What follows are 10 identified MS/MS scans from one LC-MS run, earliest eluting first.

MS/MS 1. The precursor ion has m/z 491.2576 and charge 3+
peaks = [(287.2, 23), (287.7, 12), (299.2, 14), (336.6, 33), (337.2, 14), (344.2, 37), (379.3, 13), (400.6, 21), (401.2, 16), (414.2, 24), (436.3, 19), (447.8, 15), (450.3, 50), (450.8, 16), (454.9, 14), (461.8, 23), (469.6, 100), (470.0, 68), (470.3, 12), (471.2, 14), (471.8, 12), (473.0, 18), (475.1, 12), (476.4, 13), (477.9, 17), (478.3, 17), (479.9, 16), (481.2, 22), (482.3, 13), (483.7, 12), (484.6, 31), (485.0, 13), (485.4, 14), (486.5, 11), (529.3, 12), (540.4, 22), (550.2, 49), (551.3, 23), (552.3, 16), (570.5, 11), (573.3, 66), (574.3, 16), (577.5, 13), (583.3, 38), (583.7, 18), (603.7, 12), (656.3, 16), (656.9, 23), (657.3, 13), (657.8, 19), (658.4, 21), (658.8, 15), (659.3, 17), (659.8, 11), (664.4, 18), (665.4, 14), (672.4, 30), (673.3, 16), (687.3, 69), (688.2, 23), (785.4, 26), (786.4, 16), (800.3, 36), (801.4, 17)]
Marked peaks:
- 687.3: y5
- 573.3: b2
- 450.3: y7++
- 550.2: y4
- 344.2: y5++
- 800.3: y6
- 336.6: b3++
- 672.4: b3
- 785.4: b4
- 551.3: y4 13C
- 287.2: b2++
- 461.8: b5++
- 688.2: y5 13C
- 436.3: b1
- 801.4: y6 13C
- 673.3: b3 13C
- 574.3: b2 13C
- 786.4: b4 13C
Peptide candidates: {"[TMTpro]-MHVLHC[Carbamidomethyl]QSR": 0.95}
PTMs: a TMTpro tag on the N-terminus and carbamidomethylation on C6
Precursor mass error: +0.1 ppm
Bond coverage: 5 of 8
Precursor neutral mass: 1470.751 Da

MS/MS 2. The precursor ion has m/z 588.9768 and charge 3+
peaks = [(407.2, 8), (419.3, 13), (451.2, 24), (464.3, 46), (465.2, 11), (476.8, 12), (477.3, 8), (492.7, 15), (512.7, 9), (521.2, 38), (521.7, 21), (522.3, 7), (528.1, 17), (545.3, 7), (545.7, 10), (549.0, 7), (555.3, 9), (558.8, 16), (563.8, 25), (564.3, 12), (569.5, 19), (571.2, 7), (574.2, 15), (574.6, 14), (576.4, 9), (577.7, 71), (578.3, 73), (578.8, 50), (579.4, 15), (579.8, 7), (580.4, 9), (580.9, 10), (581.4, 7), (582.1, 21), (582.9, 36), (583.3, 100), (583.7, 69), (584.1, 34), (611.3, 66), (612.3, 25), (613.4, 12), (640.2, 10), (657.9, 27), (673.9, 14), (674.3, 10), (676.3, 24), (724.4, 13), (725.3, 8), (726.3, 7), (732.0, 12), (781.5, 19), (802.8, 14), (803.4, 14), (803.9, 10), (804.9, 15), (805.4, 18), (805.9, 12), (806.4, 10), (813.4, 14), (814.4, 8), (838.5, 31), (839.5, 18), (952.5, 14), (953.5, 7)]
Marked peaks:
- 583.3: precursor-H2O+++
- 577.7: b8++
- 611.3: y2
- 464.3: b5++
- 521.2: b7++
- 838.5: y5
- 657.9: b9++
- 612.3: y2 13C
- 451.2: y1
- 676.3: b3
- 781.5: y4
- 839.5: y5 13C
- 492.7: b6++
- 813.4: b4
- 952.5: y6
- 673.9: y9++
- 419.3: b1
- 724.4: y3
- 476.8: y6++
- 407.2: b4++
- 814.4: b4 13C
- 545.3: y7++
- 953.5: y6 13C
Peptide candidates: {"[TMTpro]-NPC[Carbamidomethyl]HNGGLC[Carbamidomethyl]K[TMTpro]": 0.99}
PTMs: a TMTpro tag on the N-terminus, carbamidomethylation on C3, carbamidomethylation on C9 and a TMTpro tag on K10
Precursor mass error: +1.7 ppm
Bond coverage: 8 of 9
Species: Macaca mulatta
Precursor neutral mass: 1763.909 Da

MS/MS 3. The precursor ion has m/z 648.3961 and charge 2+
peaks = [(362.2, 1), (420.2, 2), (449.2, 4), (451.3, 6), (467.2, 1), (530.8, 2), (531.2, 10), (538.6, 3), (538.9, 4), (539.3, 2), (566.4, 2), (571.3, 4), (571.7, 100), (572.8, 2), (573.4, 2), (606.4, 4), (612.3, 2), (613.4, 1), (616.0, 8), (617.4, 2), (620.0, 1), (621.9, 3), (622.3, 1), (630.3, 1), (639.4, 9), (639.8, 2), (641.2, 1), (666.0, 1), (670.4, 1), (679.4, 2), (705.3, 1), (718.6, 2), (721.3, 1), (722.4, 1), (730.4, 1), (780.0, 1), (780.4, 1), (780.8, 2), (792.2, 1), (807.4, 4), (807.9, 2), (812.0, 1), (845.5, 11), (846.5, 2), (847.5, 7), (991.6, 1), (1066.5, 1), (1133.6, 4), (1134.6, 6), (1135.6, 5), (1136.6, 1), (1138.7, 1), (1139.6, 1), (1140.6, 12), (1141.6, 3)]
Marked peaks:
- 845.5: b6
- 639.4: precursor-H2O++
- 847.5: y5
- 451.3: y1
- 449.2: b2
- 846.5: b6 13C
Peptide candidates: {"[TMTpro]-GSPAIDK[TMTpro]": 0.90}
PTMs: a TMTpro tag on the N-terminus and a TMTpro tag on K7
Precursor mass error: +2.7 ppm
Bond coverage: 2 of 6
Precursor neutral mass: 1294.778 Da

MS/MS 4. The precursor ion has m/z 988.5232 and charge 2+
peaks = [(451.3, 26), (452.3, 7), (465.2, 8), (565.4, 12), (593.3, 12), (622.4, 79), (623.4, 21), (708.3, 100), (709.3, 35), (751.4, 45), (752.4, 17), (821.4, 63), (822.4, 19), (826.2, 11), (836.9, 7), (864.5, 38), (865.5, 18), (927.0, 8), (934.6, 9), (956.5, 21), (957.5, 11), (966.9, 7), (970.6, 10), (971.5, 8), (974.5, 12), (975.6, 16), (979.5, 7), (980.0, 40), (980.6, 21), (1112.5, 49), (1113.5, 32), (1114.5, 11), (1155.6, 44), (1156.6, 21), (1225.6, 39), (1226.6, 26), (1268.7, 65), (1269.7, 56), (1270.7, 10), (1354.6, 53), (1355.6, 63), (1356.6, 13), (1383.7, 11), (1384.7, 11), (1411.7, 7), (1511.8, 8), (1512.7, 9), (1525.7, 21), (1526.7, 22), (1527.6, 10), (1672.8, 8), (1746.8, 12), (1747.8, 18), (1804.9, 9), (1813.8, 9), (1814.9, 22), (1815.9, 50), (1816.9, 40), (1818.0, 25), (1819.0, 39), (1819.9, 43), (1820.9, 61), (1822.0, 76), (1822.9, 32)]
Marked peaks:
- 708.3: b3
- 622.4: y3
- 1268.7: y8
- 821.4: b4
- 1269.7: y8 13C
- 1354.6: b8
- 1112.5: b6
- 751.4: y4
- 1155.6: y7
- 1225.6: b7
- 864.5: y5
- 709.3: b3 13C
- 1113.5: b6 13C
- 451.3: y1
- 1226.6: b7 13C
- 1526.7: b10 13C
- 1525.7: b10
- 1156.6: y7 13C
- 623.4: y3 13C
- 956.5: a5
- 822.4: b4 13C
- 865.5: y5 13C
- 752.4: y4 13C
- 975.6: y6-NH3
- 974.5: y6-H2O
- 565.4: y2
- 593.3: b2
- 1383.7: y9
- 1384.7: y9 13C
- 1512.7: y10 13C
- 1511.8: y10
- 465.2: b1
- 1411.7: b9
- 979.5: precursor-H2O++
- 452.3: y1 13C
Peptide candidates: {"[TMTpro]-C[Carbamidomethyl]QDLYQLEGNK[TMTpro]": 0.99}
PTMs: a TMTpro tag on the N-terminus, carbamidomethylation on C1 and a TMTpro tag on K11
Precursor mass error: -0.6 ppm
Bond coverage: 9 of 10
Precursor neutral mass: 1975.032 Da

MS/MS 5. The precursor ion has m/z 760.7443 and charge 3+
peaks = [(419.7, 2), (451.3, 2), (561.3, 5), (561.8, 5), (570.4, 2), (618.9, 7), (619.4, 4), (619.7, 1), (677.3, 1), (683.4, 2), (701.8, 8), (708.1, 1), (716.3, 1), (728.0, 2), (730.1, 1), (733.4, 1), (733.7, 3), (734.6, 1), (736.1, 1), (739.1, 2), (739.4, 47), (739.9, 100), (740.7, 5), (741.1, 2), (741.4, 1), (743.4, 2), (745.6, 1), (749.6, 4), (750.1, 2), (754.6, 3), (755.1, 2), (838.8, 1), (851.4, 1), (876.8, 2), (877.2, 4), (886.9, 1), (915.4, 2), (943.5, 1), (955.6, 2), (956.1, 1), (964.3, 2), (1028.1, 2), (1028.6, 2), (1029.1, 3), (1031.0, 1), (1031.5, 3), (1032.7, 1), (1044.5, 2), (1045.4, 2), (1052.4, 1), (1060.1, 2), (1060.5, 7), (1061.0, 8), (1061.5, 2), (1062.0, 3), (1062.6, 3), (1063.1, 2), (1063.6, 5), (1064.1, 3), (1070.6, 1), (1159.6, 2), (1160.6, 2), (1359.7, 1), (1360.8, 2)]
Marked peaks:
- 618.9: b6++
- 1159.6: y9
- 419.7: b2++
- 683.4: b7++
- 1160.6: y9 13C
Peptide candidates: {"[TMTpro]-TK[TMTpro]PADDEM[Oxidation]LFIYGR": 0.90}
PTMs: a TMTpro tag on the N-terminus, a TMTpro tag on K2 and oxidation on M8
Precursor mass error: -0.3 ppm
Bond coverage: 4 of 13
Precursor neutral mass: 2279.211 Da

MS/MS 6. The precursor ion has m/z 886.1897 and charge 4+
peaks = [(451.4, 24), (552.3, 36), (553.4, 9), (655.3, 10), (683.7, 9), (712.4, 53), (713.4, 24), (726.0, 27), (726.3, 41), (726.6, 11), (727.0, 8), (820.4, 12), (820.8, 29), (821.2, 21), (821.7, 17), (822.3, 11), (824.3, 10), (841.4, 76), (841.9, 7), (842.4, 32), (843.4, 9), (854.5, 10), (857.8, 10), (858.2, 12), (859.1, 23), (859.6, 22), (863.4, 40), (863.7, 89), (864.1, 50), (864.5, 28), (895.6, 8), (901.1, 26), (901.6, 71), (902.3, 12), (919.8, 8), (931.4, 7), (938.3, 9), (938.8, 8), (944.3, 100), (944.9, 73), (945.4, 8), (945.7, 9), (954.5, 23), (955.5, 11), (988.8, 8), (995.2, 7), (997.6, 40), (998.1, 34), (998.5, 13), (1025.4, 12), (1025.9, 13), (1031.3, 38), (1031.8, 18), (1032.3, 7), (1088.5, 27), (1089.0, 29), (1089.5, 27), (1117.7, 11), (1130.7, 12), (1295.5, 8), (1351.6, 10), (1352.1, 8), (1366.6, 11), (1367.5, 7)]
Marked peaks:
- 944.3: b20+++
- 863.7: b18+++
- 841.4: y4
- 712.4: y3
- 726.3: b14+++
- 997.6: b21+++
- 1031.3: b13++ or b22+++
- 552.3: y2
- 1089.0: b14++
- 713.4: y3 13C
- 451.4: y1
- 954.5: y5
- 821.2: b9++
- 1366.6: y9
- 955.5: y5 13C
- 655.3: y8++
- 1351.6: b19++
- 824.3: y4-NH3
- 553.4: y2 13C
- 895.6: a3
- 931.4: b11++
- 841.9: y12++
- 1367.5: y9 13C
Peptide candidates: {"[TMTpro]-DK[TMTpro]ATFGC[Carbamidomethyl]HDGYSLDGPEEIEC[Carbamidomethyl]TK[TMTpro]": 0.99}
PTMs: a TMTpro tag on the N-terminus, a TMTpro tag on K2, carbamidomethylation on C7, carbamidomethylation on C21 and a TMTpro tag on K23
Precursor mass error: -0.7 ppm
Bond coverage: 9 of 22
Precursor neutral mass: 3540.730 Da

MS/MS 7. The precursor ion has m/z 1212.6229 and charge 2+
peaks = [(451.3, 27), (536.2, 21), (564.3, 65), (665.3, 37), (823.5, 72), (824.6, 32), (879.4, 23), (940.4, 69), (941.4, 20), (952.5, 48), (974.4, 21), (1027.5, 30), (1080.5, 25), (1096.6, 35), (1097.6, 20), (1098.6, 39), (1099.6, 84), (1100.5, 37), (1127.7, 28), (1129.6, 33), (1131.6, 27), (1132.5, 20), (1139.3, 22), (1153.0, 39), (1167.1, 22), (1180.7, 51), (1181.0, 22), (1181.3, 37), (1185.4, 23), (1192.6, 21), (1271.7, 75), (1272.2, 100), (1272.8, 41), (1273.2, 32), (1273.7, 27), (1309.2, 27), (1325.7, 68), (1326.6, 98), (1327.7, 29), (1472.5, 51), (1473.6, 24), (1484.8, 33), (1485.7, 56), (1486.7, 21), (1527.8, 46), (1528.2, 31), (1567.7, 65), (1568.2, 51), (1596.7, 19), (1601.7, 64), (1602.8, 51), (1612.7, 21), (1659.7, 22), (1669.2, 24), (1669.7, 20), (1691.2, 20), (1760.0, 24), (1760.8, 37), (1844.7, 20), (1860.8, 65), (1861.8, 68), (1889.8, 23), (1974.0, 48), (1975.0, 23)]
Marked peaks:
- 1326.6: y9
- 1099.6: y7
- 823.5: y5
- 940.4: b5
- 1325.7: b9
- 1861.8: b14 13C
- 564.3: y2
- 1860.8: b14
- 1601.7: b11
- 1602.8: b11 13C
- 1472.5: b10
- 952.5: y6
- 1974.0: b15
- 1098.6: b7
- 1100.5: y7 13C
- 665.3: b3
- 1484.8: y11
- 824.6: y5 13C
- 1027.5: b6
- 1327.7: y9 13C
- 451.3: y1
- 1080.5: b7-H2O
- 1473.6: b10 13C
- 1760.0: y13
- 1975.0: b15 13C
- 536.2: b2
- 1612.7: y12
- 941.4: b5 13C
Peptide candidates: {"[TMTpro]-C[Carbamidomethyl]AEFQSANLFEGSDLK[TMTpro]": 0.99}
PTMs: a TMTpro tag on the N-terminus, carbamidomethylation on C1 and a TMTpro tag on K16
Precursor mass error: +1.0 ppm
Bond coverage: 11 of 15
Precursor neutral mass: 2423.231 Da

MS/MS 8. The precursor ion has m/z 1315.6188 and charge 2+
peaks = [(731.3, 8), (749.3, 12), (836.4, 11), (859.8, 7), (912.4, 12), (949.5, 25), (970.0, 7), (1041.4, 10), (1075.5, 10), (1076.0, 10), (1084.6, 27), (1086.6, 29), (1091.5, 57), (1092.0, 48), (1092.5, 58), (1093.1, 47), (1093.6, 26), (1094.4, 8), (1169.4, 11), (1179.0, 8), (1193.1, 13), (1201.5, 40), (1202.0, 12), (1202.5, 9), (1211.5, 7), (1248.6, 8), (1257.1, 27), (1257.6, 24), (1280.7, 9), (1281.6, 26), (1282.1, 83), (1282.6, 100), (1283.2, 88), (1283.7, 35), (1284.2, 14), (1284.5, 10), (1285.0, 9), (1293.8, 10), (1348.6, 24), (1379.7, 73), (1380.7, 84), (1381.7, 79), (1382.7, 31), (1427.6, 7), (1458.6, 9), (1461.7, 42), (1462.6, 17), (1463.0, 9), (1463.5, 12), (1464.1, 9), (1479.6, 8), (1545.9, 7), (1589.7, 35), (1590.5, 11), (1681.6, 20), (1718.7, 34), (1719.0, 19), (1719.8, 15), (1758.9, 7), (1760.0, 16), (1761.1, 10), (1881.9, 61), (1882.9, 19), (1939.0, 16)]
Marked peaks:
- 1282.6: y11
- 1881.9: b13
- 1092.5: y18++
- 1461.7: b10
- 1201.5: b8
- 1589.7: b11
- 1718.7: b12
- 1086.6: b7
- 1084.6: b16++
- 1257.1: b19++
- 949.5: b6
- 1348.6: b9
- 1681.6: y14
- 1882.9: b13 13C
- 1462.6: b10 13C
- 1939.0: b14
- 1193.1: b18++
- 912.4: y8
- 749.3: y7
- 1169.4: y10
- 836.4: b5
- 1041.4: y9
- 731.3: y7-H2O
- 859.8: b12++
- 970.0: b14++
Peptide candidates: {"[TMTpro]-AAC[Carbamidomethyl]TQLHDFLQEYGTQGC[Carbamidomethyl]QV": 0.99}
PTMs: a TMTpro tag on the N-terminus, carbamidomethylation on C3 and carbamidomethylation on C18
Precursor mass error: +0.2 ppm
Bond coverage: 14 of 19
Species: Macaca mulatta
Precursor neutral mass: 2629.223 Da

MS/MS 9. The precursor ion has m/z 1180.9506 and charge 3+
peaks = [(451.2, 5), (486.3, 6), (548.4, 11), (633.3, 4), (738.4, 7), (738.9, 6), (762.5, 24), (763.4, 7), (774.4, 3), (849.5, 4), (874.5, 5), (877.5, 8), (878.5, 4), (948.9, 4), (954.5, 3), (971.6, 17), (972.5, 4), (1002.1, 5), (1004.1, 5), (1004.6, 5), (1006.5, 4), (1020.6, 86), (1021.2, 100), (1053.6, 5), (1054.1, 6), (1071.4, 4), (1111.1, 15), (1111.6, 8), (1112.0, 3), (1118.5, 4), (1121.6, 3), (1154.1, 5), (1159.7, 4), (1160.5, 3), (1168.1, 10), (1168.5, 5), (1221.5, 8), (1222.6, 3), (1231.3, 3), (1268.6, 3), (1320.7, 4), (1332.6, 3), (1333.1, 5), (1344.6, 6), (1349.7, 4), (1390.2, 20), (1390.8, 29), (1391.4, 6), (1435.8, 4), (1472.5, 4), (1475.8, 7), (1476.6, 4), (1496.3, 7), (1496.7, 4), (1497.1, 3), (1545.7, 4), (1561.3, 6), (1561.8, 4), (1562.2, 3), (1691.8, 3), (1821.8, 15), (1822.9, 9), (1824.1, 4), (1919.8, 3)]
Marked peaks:
- 762.5: y4
- 1390.2: b22++
- 1111.1: b17++
- 877.5: y5
- 1221.5: y8
- 1496.3: b24++
- 763.4: y4 13C
- 1561.3: y25++
- 1004.1: b15++
- 451.2: y1
- 1053.6: b16++
- 1320.7: y9
- 1435.8: y10
- 1006.5: y6
- 1545.7: b25++
- 1121.6: b7
- 774.4: b11++
- 954.5: b14++
Peptide candidates: {"[TMTpro]-DTLMISRTPEVTC[Carbamidomethyl]VVVDVSQEDPDVK[TMTpro]": 0.99}
PTMs: a TMTpro tag on the N-terminus, carbamidomethylation on C13 and a TMTpro tag on K26
Precursor mass error: -1.4 ppm
Bond coverage: 13 of 25
Species: Macaca mulatta
Precursor neutral mass: 3539.830 Da

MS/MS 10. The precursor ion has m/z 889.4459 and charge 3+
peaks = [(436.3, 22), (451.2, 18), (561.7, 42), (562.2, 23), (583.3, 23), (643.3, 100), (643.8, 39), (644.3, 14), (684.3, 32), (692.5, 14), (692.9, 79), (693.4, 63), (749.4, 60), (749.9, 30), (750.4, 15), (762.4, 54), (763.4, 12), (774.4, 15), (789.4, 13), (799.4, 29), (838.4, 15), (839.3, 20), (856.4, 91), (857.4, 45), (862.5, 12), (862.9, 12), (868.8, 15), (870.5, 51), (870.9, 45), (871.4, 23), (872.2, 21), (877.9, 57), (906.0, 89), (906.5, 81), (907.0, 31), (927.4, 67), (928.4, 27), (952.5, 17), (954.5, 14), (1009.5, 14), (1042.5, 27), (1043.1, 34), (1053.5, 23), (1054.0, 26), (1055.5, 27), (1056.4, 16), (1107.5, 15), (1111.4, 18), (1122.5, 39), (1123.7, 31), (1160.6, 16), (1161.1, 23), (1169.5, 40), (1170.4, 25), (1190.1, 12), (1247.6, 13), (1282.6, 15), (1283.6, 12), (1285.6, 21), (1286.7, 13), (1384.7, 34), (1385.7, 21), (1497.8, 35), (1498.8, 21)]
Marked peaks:
- 856.4: y7
- 906.0: b13++
- 927.4: y8
- 749.4: b10++
- 870.5: b12++
- 857.4: y7 13C
- 1169.5: y10
- 1122.5: b7
- 1497.8: b10
- 1384.7: b9
- 684.3: y5
- 1123.7: b7 13C
- 799.4: y6
- 928.4: y8 13C
- 1055.5: y9
- 1042.5: b16++
- 1054.0: y18++
- 1170.4: y10 13C
- 583.3: y4
- 436.3: y3
- 1385.7: b9 13C
- 1498.8: b10 13C
- 1285.6: b8
- 839.3: y7-NH3
- 952.5: b5
- 1056.4: y9 13C
- 838.4: y7-H2O
- 1282.6: y11
- 1009.5: b6
- 789.4: b4
- 1286.7: b8 13C
- 1283.6: y11 13C
- 1190.1: b18++
Peptide candidates: {"[TMTpro]-QQLDYGIYVINQAGDTM[Oxidation]FNR": 0.99}
PTMs: a TMTpro tag on the N-terminus and oxidation on M17
Precursor mass error: +1.0 ppm
Bond coverage: 16 of 19
Precursor neutral mass: 2665.316 Da

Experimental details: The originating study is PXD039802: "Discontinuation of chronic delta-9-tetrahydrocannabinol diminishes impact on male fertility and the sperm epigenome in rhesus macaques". Sample from Macaca mulatta. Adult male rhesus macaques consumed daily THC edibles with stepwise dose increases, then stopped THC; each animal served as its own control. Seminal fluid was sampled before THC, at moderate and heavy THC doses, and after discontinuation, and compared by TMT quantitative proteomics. Seminal fluid proteins digested on S-Trap micro with trypsin, labelled with TMTpro 18-plex in two plexes with pooled references; 2D reversed-phase fractionation (20 fractions), 140-min LC, Orbitrap Fusion SPS-MS3. Recorded for this sample: run type: fraction series; material: seminal fluid; mixed conditions: pre-THC, moderate THC, heavy THC and post-discontinuation samples plus pooled reference. The digestion used trypsin. Data acquired on Orbitrap Fusion. Low-resolution MS/MS; allow 0.5 m/z on fragment masses.